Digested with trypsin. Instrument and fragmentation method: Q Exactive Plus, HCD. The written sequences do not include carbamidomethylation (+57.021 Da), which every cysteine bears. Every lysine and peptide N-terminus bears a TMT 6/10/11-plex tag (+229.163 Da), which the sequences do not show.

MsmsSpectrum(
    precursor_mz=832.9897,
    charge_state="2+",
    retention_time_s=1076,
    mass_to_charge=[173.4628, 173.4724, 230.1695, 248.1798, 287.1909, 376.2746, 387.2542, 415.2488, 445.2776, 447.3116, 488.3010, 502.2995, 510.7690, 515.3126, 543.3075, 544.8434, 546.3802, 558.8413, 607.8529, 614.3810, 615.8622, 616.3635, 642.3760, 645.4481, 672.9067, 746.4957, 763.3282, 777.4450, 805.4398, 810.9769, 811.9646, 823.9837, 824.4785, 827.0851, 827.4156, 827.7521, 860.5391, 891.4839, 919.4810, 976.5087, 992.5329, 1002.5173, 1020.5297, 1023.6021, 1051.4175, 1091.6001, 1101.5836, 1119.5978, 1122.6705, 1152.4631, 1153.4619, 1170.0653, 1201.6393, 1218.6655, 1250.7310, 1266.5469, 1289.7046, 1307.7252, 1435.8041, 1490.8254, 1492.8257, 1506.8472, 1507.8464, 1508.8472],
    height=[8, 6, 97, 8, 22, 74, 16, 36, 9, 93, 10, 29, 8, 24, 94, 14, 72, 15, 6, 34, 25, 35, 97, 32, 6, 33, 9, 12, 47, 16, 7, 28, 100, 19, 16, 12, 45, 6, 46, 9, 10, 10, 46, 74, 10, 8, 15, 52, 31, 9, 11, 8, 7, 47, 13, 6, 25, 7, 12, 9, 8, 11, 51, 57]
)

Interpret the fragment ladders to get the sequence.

The precursor at m/z 832.9897, charge 2+, has a neutral mass of 1663.965 Da.

y ladder from the C-terminus, baseline water + proton = 19.018:
y1 376.2746: +357.2568 = K(+229.16)
y2 447.3116: +71.0370 = A
y3 546.3802: +99.0686 = V
y4 645.4481: +99.0679 = V
y5 746.4957: +101.0476 = T
y6 860.5391: +114.0434 = N
y7 1023.6021: +163.0630 = Y
y8 1122.6705: +99.0684 = V
y9 1250.7310: +128.0605 = Q
Gap from the last y ion to MH+: 414.24 = possibly A + N, or G + Q, after taking off the terminal +229.16 (order not shown)

b ladder from the N-terminus, baseline proton = 1.007:
b1 287.1909: +286.1836 = G with the terminal +229.16
b2 415.2488: +128.0579 = Q
b3 543.3075: +128.0587 = Q
b4 642.3760: +99.0685 = V
b5 805.4398: +163.0638 = Y
b6 919.4810: +114.0412 = N
b7 1020.5297: +101.0487 = T
b8 1119.5978: +99.0681 = V
b9 1218.6655: +99.0677 = V
b10 1289.7046: +71.0391 = A
The gap from the last b ion to the whole peptide (MH+, less water) is 357.26, which corresponds to K(+229.16)

The peptide comes out as GQQVYNTVVAK, calculated mass 1663.966 Da.

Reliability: confident
What each peak is:
376.2746 y1
447.3116 y2
546.3802 y3
645.4481 y4
746.4957 y5
860.5391 y6
1023.6021 y7
1122.6705 y8
1250.7310 y9
287.1909 b1
415.2488 b2
543.3075 b3
642.3760 b4
805.4398 b5
919.4810 b6
1020.5297 b7
1119.5978 b8
1218.6655 b9
1289.7046 b10
1002.5173 b7-H2O
1101.5836 b8-H2O
1201.6393 b9-NH3
387.2542 a2
515.3126 a3
614.3810 a4
777.4450 a5
891.4839 a6
992.5329 a7
1091.6001 a8
823.9837 precursor-H2O^2
824.4785 precursor-NH3^2
230.1695 cleaved tag